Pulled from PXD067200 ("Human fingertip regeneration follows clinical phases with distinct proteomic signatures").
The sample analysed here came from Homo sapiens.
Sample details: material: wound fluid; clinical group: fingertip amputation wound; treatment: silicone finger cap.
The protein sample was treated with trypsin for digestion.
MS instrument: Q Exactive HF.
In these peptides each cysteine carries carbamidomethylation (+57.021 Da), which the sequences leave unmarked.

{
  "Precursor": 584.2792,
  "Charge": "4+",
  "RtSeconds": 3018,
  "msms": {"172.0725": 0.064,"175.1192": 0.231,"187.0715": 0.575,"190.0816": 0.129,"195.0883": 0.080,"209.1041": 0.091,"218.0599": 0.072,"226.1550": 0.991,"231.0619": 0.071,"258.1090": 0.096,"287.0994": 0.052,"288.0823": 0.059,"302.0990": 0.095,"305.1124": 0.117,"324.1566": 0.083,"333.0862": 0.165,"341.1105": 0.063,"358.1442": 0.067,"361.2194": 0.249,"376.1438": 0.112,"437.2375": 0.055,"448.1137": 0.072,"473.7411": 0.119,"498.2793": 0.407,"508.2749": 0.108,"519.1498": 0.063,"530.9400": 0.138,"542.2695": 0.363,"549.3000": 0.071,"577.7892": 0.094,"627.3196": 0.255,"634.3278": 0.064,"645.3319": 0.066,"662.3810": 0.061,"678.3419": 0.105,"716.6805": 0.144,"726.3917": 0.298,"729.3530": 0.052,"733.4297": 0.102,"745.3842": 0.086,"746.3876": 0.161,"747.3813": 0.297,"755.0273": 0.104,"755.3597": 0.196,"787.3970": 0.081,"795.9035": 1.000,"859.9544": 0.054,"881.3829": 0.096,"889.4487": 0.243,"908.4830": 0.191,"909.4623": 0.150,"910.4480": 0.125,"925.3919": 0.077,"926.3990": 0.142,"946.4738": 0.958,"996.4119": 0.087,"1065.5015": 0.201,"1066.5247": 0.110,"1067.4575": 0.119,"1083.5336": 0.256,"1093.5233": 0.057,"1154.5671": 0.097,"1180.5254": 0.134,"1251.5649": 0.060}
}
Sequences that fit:
* ADDGCPKPPEIAHGYVEHSVR (prob. 99%)
Intensity explained: 81% | Bonds covered: 17 of 20 | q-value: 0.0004 | Protein's organism: Homo sapiens | Specificity: one end was not made by the enzyme | Order not fixed by the main ion series: G4-C5, P9-E10, S19-V20
Marked peaks: 175.1192 is y1; 187.0715 is b2; 195.0883 is int(HG); 209.1041 is int(AH); 218.0599 is int(GC); 226.1550 is int(PK); 231.0619 is int(DD); 288.0823 is int(DDG); 302.0990 is b3; 324.1566 is int(PPE); 333.0862 is int(DGC); 341.1105 is b4-H2O; 361.2194 is y3; 437.2375 is int(PPEI); 448.1137 is int(DDGC); 473.7411 is y8²⁺; 498.2793 is y4; 508.2749 is int(PPEIA); 519.1498 is b5; 530.9400 is y14³⁺; 542.2695 is y9²⁺; 549.3000 is int(PKPPE); 577.7892 is y10²⁺; 627.3196 is y5; 634.3278 is y11²⁺; 645.3319 is int(PPEIAH); 678.3419 is y18³⁺; 716.6805 is y19³⁺; 726.3917 is y6; 747.3813 is y13²⁺; 755.0273 is y20³⁺; 755.3597 is y20³⁺ 13C; 787.3970 is y14-NH3²⁺; 795.9035 is y14²⁺; 859.9544 is y15²⁺; 889.4487 is y7; 908.4830 is y16²⁺; 946.4738 is y8; 1067.4575 is b10; 1083.5336 is y9; 1154.5671 is y10; 1180.5254 is b11; 1251.5649 is b12